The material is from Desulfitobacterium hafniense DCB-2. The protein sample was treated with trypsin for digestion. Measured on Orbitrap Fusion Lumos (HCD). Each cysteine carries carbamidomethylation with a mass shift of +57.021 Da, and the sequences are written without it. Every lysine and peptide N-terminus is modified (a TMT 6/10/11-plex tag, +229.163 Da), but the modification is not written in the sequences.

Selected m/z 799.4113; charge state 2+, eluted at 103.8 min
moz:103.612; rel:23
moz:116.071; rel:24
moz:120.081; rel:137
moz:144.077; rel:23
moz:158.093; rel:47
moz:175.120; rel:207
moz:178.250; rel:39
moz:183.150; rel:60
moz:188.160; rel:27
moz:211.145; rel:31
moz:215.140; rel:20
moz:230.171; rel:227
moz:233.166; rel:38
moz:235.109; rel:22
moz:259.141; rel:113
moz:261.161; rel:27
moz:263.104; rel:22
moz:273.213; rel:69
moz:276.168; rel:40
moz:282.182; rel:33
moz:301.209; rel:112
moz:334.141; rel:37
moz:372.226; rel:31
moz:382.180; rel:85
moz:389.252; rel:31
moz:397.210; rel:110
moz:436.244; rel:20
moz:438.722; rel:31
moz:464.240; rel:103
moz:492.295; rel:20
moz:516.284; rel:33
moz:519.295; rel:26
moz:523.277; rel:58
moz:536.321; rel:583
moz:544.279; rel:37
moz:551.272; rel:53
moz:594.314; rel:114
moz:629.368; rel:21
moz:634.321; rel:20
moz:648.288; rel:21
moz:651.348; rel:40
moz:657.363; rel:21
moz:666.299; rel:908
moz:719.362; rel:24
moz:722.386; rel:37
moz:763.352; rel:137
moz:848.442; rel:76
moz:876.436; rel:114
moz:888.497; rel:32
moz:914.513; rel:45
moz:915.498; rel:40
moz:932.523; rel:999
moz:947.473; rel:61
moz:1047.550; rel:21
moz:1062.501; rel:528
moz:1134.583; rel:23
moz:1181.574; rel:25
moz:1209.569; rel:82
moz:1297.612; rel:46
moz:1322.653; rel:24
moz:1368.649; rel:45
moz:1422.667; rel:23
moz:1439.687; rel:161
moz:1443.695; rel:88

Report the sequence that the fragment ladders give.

The uncharged mass of the precursor at m/z 799.4113 (2+) is 1596.808 Da.

In the y series, reading runs from the C-terminus and begins at water plus a proton (19.018):
y1 175.120: +156.102 = R
y2 276.168: +101.048 = T
y3 389.252: +113.084 = L/I
y4 536.321: +147.069 = F
y5 651.348: +115.027 = D
y6 722.386: +71.038 = A
y8 932.523: +210.137 = a mass that would fit L/I + P
y9 1047.550: +115.027 = D
y10 1134.583: +87.033 = S
y11 1297.612: +163.029 = M(+31.99)
Whole peptide (MH+) minus the last y ion: 300.20 = A with the terminal +229.16

Series: b; read from: N-terminus; start: a proton (1.007):
b1 301.209: +300.202 = A with the terminal +229.16
b2 464.240: +163.031 = M(+31.99)
b3 551.272: +87.032 = S
b4 666.299: +115.027 = D
b5 763.352: +97.053 = P
b6 876.436: +113.084 = L/I
b7 947.473: +71.037 = A
b8 1062.501: +115.028 = D
b9 1209.569: +147.068 = F
b10 1322.653: +113.084 = L/I
The last b ion falls 257.15 short of MH+ minus water, which corresponds to a mass that would fit R + T

matched_peptide = AM[Dioxidation]SDPIADFLTR; calculated_mass = 1596.802 Da. The ladders do not distinguish L from I.

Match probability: 0.90
Marked peaks:
y8: 932.52
b4: 666.30
y4: 536.32
b8: 1062.50
intact tag: 230.17
y1: 175.12
b5: 763.35
imm F: 120.08
b6: 876.44
y2-17: 259.14
b1: 301.21
int DPIA: 397.21
b2: 464.24
b9: 1209.57
a6: 848.44
a1: 273.21
b7: 947.47
int PI-28: 183.15
a3: 523.28
b3: 551.27
y1-17: 158.09
y11: 1297.61
y8-18: 914.51
y8-17: 915.50
y2: 276.17
y5: 651.35
int FL-28: 233.17
y6: 722.39
int PIADF: 544.28
int ADF: 334.14
int PIA: 282.18
y3: 389.25
y3-17: 372.23
int PI: 211.15
int FL: 261.16
y4-17: 519.30
a9: 1181.57
b10: 1322.65
y10: 1134.58
int DF-28: 235.11
int DF: 263.10
int PIADFL: 657.36
b4-18: 648.29
y9: 1047.55
a2: 436.24
int LT: 215.14
y5-17: 634.32